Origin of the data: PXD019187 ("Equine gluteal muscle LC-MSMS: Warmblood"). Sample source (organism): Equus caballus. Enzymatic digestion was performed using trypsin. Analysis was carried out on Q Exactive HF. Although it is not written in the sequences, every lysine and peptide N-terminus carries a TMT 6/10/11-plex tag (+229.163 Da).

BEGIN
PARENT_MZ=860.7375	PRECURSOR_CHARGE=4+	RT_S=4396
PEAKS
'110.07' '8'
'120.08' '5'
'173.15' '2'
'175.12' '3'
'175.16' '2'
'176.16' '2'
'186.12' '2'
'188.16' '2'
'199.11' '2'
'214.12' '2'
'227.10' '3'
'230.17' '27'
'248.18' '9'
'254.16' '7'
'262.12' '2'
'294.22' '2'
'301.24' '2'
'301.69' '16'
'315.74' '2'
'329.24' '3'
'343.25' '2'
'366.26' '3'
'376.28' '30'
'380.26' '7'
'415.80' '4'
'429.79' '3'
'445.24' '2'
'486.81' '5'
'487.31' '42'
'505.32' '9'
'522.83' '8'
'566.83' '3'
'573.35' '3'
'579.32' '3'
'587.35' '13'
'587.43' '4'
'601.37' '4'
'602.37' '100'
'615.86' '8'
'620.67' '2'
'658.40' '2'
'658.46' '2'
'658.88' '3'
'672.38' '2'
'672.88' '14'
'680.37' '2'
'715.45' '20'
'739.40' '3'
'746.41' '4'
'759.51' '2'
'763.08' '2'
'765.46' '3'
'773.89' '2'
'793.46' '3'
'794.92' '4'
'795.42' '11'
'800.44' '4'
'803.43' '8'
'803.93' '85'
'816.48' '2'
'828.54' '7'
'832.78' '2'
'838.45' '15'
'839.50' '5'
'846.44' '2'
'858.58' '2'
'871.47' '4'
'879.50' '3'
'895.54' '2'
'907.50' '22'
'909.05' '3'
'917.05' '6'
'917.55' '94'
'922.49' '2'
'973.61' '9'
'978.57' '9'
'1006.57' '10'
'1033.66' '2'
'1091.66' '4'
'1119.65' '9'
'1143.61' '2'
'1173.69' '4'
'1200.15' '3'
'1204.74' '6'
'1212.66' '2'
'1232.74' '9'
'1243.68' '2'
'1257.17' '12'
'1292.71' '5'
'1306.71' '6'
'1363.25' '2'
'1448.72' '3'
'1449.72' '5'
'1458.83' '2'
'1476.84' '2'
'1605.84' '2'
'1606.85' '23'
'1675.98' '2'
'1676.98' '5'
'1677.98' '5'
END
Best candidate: KATVDAEGNFDPRPVETLNVIIPEK
Confidence in the match: 99%
Modified residues: only the fixed ones
Formula: C146[13C]12H258N35[15N]3O46
Calculated monoisotopic mass: 3438.9331 Da
Error: -3.5 ppm
Share of listed intensity explained: 74%
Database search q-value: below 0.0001
Annotation:
F immonium 120.08
int NV-CO 186.12
int PE-CO 199.11
int NV 214.12
int PE 227.10
tag ion 230.17
int PR 254.16
int NF 262.12
b1(2+) 294.22
y3(2+) 301.69
y1 376.28
b3(2+) 380.26
b4(2+) 429.79
b5(2+) 487.31
y2 505.32
b6(2+) 522.83
int PRPVE 579.32
b7(2+) 587.35
b1 587.43
y3 602.37
b8(2+) 615.86
b13(3+) 620.67
b2 658.46
b9(2+) 672.88
int PRPVET 680.37
y4 715.45
b10(2+) 746.41
b3 759.51
b11-H2O(2+) 794.92
b11-NH3(2+) 795.42
b18(3+) 800.44
b11(2+) 803.93
y5 828.54
b19(3+) 838.45
b4 858.58
b20(3+) 871.47
y14-NH3(2+) 909.05
y14(2+) 917.55
b5 973.61
b17(2+) 1143.61
b7 1173.69
b18(2+) 1200.15
b19(2+) 1257.17
b20(2+) 1306.71
b21(2+) 1363.25
b11 1606.85